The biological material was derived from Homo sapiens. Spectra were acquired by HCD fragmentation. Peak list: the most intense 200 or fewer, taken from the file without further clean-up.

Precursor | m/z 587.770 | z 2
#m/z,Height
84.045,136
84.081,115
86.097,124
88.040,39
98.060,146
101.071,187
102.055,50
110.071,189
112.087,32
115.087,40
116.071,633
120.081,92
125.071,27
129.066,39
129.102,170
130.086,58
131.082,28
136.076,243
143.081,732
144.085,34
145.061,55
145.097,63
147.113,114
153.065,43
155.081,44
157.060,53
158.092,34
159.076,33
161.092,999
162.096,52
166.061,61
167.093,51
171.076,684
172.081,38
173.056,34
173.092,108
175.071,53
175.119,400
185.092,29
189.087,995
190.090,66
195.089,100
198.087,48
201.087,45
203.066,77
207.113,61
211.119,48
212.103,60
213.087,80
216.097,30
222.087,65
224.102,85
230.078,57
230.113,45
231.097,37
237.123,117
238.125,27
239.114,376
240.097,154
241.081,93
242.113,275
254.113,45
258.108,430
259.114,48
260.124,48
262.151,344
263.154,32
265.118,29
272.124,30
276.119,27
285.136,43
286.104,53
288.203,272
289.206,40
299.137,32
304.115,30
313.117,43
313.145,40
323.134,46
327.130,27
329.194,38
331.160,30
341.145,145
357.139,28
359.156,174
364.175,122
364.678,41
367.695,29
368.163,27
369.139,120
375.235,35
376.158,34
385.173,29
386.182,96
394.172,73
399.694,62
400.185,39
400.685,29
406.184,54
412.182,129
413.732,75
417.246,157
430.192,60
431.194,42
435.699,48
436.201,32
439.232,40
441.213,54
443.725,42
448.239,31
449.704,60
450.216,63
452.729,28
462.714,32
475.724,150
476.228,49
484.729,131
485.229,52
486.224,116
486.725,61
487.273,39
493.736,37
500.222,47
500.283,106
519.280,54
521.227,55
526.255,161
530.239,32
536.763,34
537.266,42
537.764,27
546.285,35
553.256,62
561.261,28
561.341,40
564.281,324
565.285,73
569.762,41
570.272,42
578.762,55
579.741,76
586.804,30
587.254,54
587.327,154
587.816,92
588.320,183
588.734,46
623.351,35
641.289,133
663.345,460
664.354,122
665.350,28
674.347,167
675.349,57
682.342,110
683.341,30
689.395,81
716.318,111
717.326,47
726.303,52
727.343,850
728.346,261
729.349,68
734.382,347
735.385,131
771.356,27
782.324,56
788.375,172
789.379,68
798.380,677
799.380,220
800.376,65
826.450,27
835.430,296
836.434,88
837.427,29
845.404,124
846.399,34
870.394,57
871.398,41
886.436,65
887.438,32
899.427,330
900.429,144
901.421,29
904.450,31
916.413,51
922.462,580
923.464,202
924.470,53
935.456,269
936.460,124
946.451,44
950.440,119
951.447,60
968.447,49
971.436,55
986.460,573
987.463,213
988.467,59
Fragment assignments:
161.092: a2
189.087: b2
727.343: y5
171.076: b2-H2O
798.380: y6
922.462: y8-CH4SO
986.460: y8
663.345: y5-CH4SO
258.108: b3-H2O
175.119: y1
734.382: y6-CH4SO
899.427: y7
564.281: y4
835.430: y7-CH4SO
242.113: int STA-H2O
288.203: y2
728.346: y5 iso1
136.076: Imm-Y
799.380: y6 iso1
987.463: y8 iso1
923.464: y8-CH4SO iso1
359.156: b4-H2O
417.246: y3
900.429: y7 iso1
84.045: Imm-E-H2O
484.729: y8-H2O^2+
735.385: y6-CH4SO iso1
86.097: Imm-L/I
664.354: y5-CH4SO iso1
364.175: y5^2+
173.092: int TA
500.283: y4-CH4SO
836.434: y7-CH4SO iso1
565.285: y4 iso1
729.349: y5 iso2
190.090: b2 iso1
450.216: y7^2+
145.097: int TA-CO
399.694: y6^2+
430.192: b5-H2O
988.467: y8 iso2
441.213: y7-H2O^2+
924.470: y8-CH4SO iso2
485.229: y8-H2O^2+ iso1
162.096: a2 iso1
102.055: Imm-E
968.447: y8-H2O
259.114: b3-H2O iso1
260.124: int STA
155.081: int TA-H2O
364.678: y5^2+ iso1
289.206: y2 iso1
172.081: b2-H2O iso1
493.736: y8^2+
158.092: y1-NH3
112.087: Imm-R-NH3
367.695: y6-CH4SO^2+
276.119: b3
Call: STSTAYM[Oxidation]ELR
Conf.: 90%
Mods: oxidation on M7
Calculated monoisotopic mass: 1173.5336 Da
Cleavages seen: 8 of 9
Source protein: Immunoglobulin heavy variable 1-18 (IGHV1-18, A0A0C4DH31)
Position in protein: 94-103
Observed mass: 1173.525 Da